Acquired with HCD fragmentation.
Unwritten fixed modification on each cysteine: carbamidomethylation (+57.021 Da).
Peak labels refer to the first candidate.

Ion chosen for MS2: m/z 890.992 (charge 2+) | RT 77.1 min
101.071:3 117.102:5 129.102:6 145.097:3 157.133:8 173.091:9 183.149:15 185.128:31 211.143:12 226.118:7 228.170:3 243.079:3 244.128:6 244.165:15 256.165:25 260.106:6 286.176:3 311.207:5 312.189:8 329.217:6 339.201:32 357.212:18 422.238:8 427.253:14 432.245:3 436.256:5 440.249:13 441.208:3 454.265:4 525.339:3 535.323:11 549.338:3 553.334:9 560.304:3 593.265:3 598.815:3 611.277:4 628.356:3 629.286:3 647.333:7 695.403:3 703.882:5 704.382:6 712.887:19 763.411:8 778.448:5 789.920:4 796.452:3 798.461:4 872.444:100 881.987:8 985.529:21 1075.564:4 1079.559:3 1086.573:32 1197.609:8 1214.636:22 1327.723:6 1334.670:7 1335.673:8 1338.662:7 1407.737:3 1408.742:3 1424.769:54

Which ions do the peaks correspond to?
m/z 244.165: y2
m/z 432.245: y4
m/z 560.304: y5
m/z 647.333: y6
m/z 872.444: y8
m/z 985.529: y9
m/z 1086.573: y10
m/z 1214.636: y11
m/z 1327.723: y12
m/z 1424.769: y13
m/z 712.887: y13²⁺
m/z 763.411: y14²⁺
m/z 185.128: b2
m/z 256.165: b3
m/z 357.212: b4
m/z 454.265: b5
m/z 695.403: b7
m/z 796.452: b8
m/z 129.102: y1-H2O
m/z 1197.609: y11-NH3
m/z 598.815: y11-H2O²⁺
m/z 1407.737: y13-NH3
m/z 703.882: y13-H2O²⁺
m/z 704.382: y13-NH3²⁺
m/z 789.920: y15-H2O²⁺
m/z 339.201: b4-H2O
m/z 436.256: b5-H2O
m/z 549.338: b6-H2O
m/z 778.448: b8-H2O
m/z 157.133: a2
m/z 228.170: a3
m/z 329.217: a4
m/z 881.987: parent-H2O²⁺
m/z 145.097: internal-AT-CO
m/z 173.091: internal-AT
m/z 183.149: internal-PI-CO
m/z 211.143: internal-PI
m/z 226.118: internal-PQ
m/z 244.128: internal-AAT
m/z 312.189: internal-TPI
m/z 440.249: internal-TPIQ
m/z 441.208: internal-PQSQ
m/z 553.334: internal-PIQTL
m/z 629.286: internal-PQSQST
m/z 101.071: Q immonium
m/z 1408.742: y13-NH3+i

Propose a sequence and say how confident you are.
* IAATPIQTLPQSQSTPK (near certain)

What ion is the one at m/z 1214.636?
m/z 1214.636 is due to y11, that is, the last 11 residues (QTLPQSQSTPK), charge 1+.